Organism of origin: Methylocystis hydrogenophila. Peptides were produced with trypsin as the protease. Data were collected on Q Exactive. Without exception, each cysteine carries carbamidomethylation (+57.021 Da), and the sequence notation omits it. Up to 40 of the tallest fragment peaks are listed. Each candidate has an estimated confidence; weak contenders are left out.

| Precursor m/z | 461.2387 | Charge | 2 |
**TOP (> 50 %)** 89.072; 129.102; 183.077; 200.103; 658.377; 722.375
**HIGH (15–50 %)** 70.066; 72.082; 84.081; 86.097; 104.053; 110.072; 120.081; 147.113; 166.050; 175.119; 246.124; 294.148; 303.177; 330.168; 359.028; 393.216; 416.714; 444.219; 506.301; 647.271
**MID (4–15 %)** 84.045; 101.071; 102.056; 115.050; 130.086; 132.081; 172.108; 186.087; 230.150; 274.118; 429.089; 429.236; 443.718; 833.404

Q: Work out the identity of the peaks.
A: y1 at 147.113 | y2 at 294.148 | y3 at 393.216 | y4 at 506.301 | y6 at 722.375 | b2 at 200.103 | y1-H2O at 129.102 | y1-NH3 at 130.086 | y2-CH4SO at 230.150 | y6-CH4SO at 658.377 | y7-NH3 at 833.404 | y7-H2O++ at 416.714 | b2-NH3 at 183.077 | a2 at 172.108 | internal SEL at 330.168 | internal SELV at 429.236 | V immonium at 72.082 | E-H2O immonium at 84.045 | K-NH3 immonium at 84.081 | L/I immonium at 86.097 | Q immonium at 101.071 | E immonium at 102.056 | M immonium at 104.053

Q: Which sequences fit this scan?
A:
1. AQSELVM[Oxidation]K | high, 99%

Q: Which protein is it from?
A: Parvulin-like PPIase (LMG27198_10050, A0A9W6GSB2, Methylocystis echinoides), residues 248 to 255; the same sequence is also encoded elsewhere (other genes: 2).

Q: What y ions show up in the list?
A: y1, y2, y3, y4 and y6.

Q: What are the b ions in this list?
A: b2.

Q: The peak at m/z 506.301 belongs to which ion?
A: The ion y4 accounts for m/z 506.301: the last 4 residues (LVMK), charge 1+.